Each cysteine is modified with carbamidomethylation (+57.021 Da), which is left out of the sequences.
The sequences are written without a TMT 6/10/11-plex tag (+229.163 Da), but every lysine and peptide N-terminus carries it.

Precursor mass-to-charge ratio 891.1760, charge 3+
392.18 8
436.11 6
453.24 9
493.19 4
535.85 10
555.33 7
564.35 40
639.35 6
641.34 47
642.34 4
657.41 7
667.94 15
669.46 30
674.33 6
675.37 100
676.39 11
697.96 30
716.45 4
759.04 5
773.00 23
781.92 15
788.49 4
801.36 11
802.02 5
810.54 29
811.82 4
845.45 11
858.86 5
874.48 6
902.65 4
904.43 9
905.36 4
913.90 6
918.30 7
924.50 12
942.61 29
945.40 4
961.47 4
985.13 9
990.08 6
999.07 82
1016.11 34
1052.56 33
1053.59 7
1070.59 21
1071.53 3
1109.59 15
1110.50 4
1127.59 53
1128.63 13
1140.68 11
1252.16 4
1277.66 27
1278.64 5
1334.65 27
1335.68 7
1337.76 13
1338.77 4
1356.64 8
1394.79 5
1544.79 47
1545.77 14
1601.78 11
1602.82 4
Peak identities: y8 1070.59 | y8++ 535.85 | y9 1127.59 | y9++ 564.35 | y11 1337.76 | y11++ 669.46 | y12 1394.79 | y12++ 697.96 | y14++ 781.92 | y15++ 810.54 | y16++ 874.48 | y19++ 1016.11 | b5 641.34 | b8 924.50 | b9 1052.56 | b10 1109.59 | b12 1277.66 | b12++ 639.35 | b13 1334.65 | b13++ 667.94 | b14++ 716.45 | b15 1544.79 | b15++ 773.00 | b16 1601.78 | b16++ 801.36 | b3-H2O 453.24 | y8 isotope 1071.53 | b10 isotope 1110.50 | y9 isotope 1128.63 | b12 isotope 1278.64 | b13 isotope 1335.68 | y11 isotope 1338.77 | b15 isotope 1545.77
Best candidate: GPSGIP(+15.99)GLQGPAGPIGP(+15.99)QGLP(+15.99)GLK
P(correct): 40%
Neutral mass: 2670.506 Da

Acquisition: The sample is from Homo sapiens. For digestion, trypsin was used. The instrument in this experiment was Orbitrap Fusion; ions were fragmented by CID. Fragment tolerance: 0.5 m/z.